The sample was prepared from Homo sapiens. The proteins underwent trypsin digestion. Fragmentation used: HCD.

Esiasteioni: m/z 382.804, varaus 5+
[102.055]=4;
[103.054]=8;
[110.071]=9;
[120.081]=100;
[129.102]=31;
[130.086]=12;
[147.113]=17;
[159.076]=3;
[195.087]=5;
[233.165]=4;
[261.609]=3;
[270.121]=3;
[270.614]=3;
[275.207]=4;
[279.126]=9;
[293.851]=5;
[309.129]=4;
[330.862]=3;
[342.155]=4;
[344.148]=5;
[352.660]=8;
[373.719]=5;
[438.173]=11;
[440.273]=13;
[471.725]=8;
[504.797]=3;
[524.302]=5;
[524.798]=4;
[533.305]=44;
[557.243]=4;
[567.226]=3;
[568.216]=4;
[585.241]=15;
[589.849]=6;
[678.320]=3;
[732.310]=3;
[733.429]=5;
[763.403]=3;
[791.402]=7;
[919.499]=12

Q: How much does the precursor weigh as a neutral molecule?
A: Applying (m/z − 1.00728) × 5 yields 1908.984 Da.

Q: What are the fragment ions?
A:
102.055	imm. E
110.071	imm. H
120.081	imm. F
129.102	y1-H2O
130.086	y1-NH3
147.113	y1
195.087	int. GH
275.207	y2
293.851	y7+++
309.129	int. GHN
342.155	b3
438.173	int. GHNE
440.273	y7++
504.797	y8++
524.302	y9-H2O++
524.798	y9-NH3++
533.305	y9++
557.243	a5
567.226	b5-H2O
568.216	b5-NH3
585.241	b5
589.849	y10++
732.310	b6

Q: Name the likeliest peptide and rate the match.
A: FGHNEFIGETRFSLKK (prob. 99%)

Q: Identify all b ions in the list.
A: b3, b5 and b6.

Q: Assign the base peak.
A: The identity of the m/z 120.081 peak is imm. F: the immonium ion of phenylalanine.